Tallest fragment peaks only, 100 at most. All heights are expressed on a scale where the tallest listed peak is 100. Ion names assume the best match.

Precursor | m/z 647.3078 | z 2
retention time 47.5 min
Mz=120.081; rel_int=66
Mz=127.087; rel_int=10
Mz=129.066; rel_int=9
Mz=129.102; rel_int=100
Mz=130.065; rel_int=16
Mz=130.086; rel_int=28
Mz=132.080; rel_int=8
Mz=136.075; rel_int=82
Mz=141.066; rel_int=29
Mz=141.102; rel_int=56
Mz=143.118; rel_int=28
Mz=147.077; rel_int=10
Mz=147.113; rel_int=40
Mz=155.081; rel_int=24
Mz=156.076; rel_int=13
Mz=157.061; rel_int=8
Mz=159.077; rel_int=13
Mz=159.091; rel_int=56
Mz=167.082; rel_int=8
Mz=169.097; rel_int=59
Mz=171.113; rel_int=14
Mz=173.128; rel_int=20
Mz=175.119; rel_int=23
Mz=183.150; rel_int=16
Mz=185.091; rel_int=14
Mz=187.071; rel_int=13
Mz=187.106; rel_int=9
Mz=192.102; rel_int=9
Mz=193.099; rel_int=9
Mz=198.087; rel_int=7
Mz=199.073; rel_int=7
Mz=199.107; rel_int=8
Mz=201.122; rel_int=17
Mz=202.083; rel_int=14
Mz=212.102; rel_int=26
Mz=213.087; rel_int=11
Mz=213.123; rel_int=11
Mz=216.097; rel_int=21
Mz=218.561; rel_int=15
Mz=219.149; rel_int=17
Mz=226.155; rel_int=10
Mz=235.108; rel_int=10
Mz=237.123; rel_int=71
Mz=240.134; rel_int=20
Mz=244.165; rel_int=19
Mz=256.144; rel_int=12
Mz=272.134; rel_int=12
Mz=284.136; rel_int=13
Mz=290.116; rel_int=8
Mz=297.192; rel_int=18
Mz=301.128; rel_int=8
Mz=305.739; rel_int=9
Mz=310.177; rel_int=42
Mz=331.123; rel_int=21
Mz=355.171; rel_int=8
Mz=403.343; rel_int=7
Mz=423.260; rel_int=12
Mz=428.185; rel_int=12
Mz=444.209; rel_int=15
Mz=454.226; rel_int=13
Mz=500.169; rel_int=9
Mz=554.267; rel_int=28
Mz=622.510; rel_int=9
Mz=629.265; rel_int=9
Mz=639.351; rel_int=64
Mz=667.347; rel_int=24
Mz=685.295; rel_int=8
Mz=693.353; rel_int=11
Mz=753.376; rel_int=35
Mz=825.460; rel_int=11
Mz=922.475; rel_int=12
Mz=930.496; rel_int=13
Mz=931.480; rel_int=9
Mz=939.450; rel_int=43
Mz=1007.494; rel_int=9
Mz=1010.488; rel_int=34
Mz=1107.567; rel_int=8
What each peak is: 147.11 is y1 +K, 310.18 is y2 +Y, 423.26 is y3 +L, 753.38 is y6 +NTD, 939.45 is y7 +W, 1010.49 is y8 +A, 1107.57 is y9 +P, 554.27 is y9^2, 187.07 is b2 +AD, 129.10 is y1-H2O, 130.09 is y1-NH3, 159.08 is a2, 331.12 is NTD internal, 444.21 is NTDL internal, 685.30 is PAWNTD internal, 136.08 is Imm-Y, 159.09 is Imm-W
Peptide call: ADPAWNTDLYK
Estimated probability: 99%
Modified residues: none
Calculated mass: 1292.6037 Da
Precursor mass error: -2.1 ppm
Share of listed intensity explained: 36%
Backbone bonds with an ion: 7 of 10
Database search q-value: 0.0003
Order taken from the database: A1-D2, N6-D8

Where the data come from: The sample: material: conidial surface peptides (trypsin shaving); medium: potato dextrose agar. The digestion used trypsin. MS instrument: Q Exactive HF.